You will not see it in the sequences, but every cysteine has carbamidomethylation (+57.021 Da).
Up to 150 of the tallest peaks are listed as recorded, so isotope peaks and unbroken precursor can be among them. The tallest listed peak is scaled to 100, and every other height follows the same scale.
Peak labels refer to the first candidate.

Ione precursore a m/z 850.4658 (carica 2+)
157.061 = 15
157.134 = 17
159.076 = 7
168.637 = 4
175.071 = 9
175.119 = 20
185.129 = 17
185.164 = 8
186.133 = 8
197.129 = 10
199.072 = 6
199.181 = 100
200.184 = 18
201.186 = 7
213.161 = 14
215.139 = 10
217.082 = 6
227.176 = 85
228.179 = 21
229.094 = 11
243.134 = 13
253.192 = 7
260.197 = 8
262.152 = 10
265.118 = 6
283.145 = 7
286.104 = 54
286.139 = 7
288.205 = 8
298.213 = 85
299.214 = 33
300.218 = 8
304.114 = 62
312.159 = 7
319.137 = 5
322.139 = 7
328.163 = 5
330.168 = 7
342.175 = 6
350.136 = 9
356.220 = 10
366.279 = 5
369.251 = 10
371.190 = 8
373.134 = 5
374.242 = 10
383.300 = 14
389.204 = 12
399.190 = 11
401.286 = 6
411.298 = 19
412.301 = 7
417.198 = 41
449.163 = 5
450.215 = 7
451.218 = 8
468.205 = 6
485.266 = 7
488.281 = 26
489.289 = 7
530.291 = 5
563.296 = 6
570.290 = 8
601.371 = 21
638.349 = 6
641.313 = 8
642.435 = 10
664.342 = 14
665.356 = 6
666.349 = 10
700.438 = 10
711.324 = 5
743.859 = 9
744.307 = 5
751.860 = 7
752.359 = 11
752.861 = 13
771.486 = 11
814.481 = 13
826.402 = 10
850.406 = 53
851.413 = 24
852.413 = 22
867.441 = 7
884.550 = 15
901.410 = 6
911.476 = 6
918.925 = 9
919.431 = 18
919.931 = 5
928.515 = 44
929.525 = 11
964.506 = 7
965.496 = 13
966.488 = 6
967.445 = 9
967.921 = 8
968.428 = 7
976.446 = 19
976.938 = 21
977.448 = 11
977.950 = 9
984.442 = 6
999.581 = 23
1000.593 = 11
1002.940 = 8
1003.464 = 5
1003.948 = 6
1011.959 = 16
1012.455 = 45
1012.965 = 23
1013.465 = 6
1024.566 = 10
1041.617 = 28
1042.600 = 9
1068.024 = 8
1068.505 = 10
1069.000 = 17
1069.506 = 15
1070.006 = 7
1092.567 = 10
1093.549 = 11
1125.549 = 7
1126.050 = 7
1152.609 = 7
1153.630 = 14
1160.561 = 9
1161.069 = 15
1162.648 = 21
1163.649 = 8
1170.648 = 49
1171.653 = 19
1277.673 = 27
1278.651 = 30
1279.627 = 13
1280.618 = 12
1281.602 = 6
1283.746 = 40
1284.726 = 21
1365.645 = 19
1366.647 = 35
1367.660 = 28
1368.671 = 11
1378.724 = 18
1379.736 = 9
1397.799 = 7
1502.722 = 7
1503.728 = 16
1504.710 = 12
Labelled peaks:
260.20  y2 +LK
374.24  y3 +N
488.28  y4 +N
601.37  y5 +I
700.44  y6 +V
814.48  y7 +N
928.52  y8 +N
1041.62  y9 +L
1170.65  y10 +E
1283.75  y11 +I
175.07  b2 +SS
304.11  b3 +E
417.20  b4 +I
530.29  b5 +I
1024.57  y9-NH3
1153.63  y10-NH3
157.06  b2-H2O
286.10  b3-H2O
399.19  b4-H2O
641.31  b6-H2O
389.20  a4
328.16  internal NNV
330.17  internal SEI
342.18  internal LNN
356.22  internal EII
489.29  y4 13C
929.53  y8 13C
1171.65  y10 13C
Candidate sequences:
#1 SSEIIELNNVINNLK | 0.99
Calculated monoisotopic mass: 1698.9152 Da | Precursor error: +1.1 ppm | Explained intensity: 25% | Cleavages seen: 12 of 14 | Precursor neutral mass: 1698.917 Da | Order taken from the database: L14-K15

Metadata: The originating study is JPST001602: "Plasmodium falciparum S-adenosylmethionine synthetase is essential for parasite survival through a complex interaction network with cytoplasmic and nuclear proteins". The protein sample was treated with trypsin for digestion. Precursors were fragmented using HCD.